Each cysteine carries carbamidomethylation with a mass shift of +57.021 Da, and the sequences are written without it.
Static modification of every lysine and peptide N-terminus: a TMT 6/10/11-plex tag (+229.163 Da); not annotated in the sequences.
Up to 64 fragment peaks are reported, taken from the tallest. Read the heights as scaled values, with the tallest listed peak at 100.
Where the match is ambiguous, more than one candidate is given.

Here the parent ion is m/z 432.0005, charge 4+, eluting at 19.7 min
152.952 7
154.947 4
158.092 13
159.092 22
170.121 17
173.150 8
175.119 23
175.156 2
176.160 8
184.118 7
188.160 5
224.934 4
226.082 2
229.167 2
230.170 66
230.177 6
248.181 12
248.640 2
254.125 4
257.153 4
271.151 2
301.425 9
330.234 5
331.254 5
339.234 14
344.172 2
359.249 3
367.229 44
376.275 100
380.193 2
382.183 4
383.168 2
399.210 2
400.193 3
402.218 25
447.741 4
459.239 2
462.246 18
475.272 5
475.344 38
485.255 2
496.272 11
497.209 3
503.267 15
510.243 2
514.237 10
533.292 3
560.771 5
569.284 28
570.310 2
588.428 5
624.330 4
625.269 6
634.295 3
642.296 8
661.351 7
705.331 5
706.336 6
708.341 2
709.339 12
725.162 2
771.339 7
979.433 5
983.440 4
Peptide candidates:
1. HEQNRQDLVK (confidence 99%)
Mods: only the fixed ones
Chemical formula: C68[13C]8H127N21[15N]2O22
Precursor error: -0.4 ppm
Bond coverage: 7 of 9
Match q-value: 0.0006
Protein match: Armadillo repeat-containing protein 6 (Armc6, Q8BNU0)
Position in protein: 184-193
Species: Mus musculus
Precursor neutral mass: 1723.973 Da
Assignments: y1 +K 376.275; y2 +V 475.344; y3 +L 588.428; b1 +H 367.229; b1(2+) 184.118; b2 +E 496.272; b2(2+) 248.640; b3 +Q 624.330; b5(2+) +NR 447.741; b7(2+) +QD 569.284; y1-NH3 359.249; b7-NH3(2+) 560.771; a1 339.234; int(NR) 271.151; int(QNR) 399.210; int(RQD) 400.193; int(NRQD) 514.237; tag ion 230.170

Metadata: Sample from Mus musculus. Insoluble proteome of hippocampus from 12-month-old wild-type and N40K transgenic mice (splicing-related Alzheimer's disease model) was profiled to find protein changes in insoluble fractions. Samples were TMT-multiplexed and fractionated by basic pH reverse-phase chromatography before LC-MS/MS. Digestion protease: trypsin. MS/MS on Q Exactive HF, fragmentation by HCD.